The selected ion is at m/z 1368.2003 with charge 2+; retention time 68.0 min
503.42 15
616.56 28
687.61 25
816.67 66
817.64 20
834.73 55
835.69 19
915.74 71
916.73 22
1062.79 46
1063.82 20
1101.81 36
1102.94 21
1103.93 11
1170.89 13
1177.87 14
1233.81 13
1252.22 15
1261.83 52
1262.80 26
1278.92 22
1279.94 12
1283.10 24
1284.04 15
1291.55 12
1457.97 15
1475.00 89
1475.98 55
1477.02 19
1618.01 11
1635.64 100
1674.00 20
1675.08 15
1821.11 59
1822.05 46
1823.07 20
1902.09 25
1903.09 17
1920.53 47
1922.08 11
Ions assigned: b2 (503.42) | b3 (616.56) | b4 (687.61) | b5 (816.67) | y7 (834.73) | y7 isotope (835.69) | b6 (915.74) | b6 isotope (916.73) | y9 (1062.79) | y9 isotope (1063.82) | b7 (1101.81) | b7 isotope (1102.94) | y10 (1177.87) | a8 (1233.81) | b8 (1261.83) | b8 isotope (1262.80) | y11 (1278.92) | y11 isotope (1279.94) | b10 (1457.97) | y13 (1475.00) | y13 isotope (1475.98) | y14-NH3 (1618.01) | b12 (1674.00) | b12 isotope (1675.08) | y15 (1821.11) | y15 isotope (1822.05) | b14 (1902.09)
Candidate sequences: {"(tmt)-C(cam)LIAEVWC(cam)PVTDLDSIQFALR": "99%"}
Modifications: a TMT 6/10/11-plex tag on the N-terminus, carbamidomethylation on C1 and carbamidomethylation on C8
Theoretical neutral mass: 2734.4025 Da
Precursor mass error: -6.0 ppm
Matched intensity: 73%
Bond coverage: 11 of 20
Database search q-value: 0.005
Source protein: V-type proton ATPase 116 kDa subunit a 1 (Atp6v0a1, Q9Z1G4)
Species: Mus musculus
Residues the ladder does not order: C1-L2, P9-V10, L13-D14, S15-R21

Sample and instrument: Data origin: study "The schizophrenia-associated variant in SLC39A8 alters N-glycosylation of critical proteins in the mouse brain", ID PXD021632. The sample comes from Mus musculus. Recorded for this sample: material: cerebral cortex; time: adult; extract: N-glycopeptides (HILIC and multi-lectin enrichment, PNGase F deglycosylated); fraction: 13. The protein sample was treated with trypsin for digestion. The instrument was Orbitrap Fusion Lumos, and the fragmentation method was CID. Low-resolution MS/MS; allow 0.5 m/z on fragment masses.